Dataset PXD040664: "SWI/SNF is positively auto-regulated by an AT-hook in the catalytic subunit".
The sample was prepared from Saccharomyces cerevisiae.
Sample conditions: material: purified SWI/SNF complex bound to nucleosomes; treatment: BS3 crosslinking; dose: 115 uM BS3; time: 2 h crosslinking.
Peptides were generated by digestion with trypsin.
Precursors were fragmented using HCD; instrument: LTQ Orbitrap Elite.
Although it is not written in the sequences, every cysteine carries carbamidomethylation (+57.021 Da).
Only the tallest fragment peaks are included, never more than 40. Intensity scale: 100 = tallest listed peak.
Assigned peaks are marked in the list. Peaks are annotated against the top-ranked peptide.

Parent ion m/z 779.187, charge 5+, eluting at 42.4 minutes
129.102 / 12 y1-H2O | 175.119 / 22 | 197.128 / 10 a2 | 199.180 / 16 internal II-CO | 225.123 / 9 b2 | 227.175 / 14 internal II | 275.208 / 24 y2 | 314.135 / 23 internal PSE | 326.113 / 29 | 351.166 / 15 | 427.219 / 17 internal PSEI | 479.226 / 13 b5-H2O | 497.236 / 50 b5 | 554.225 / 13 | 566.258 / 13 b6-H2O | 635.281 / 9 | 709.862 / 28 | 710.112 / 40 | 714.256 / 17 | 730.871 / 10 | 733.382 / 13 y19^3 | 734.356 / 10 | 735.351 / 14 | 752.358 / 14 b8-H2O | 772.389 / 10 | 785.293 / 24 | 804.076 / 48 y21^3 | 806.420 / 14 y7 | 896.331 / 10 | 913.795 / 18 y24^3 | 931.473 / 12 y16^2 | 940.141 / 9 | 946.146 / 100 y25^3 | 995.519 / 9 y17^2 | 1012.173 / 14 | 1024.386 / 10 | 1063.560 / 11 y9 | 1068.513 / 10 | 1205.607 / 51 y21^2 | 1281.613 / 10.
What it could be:
#1 [Gln->pyro-Glu]-QLGNTSSVANTPSEIPDAHKAEQEDIIEKTESVDKK [0.90]
PTMs: cyclisation to pyroglutamate on the N-terminus | Elemental formula: C164H267N45O64 | Monoisotopic mass: 3890.9021 Da | Backbone bonds with an ion: 11 of 35 | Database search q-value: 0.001 | Taxon: Saccharomyces cerevisiae | Observed mass: 3890.899 Da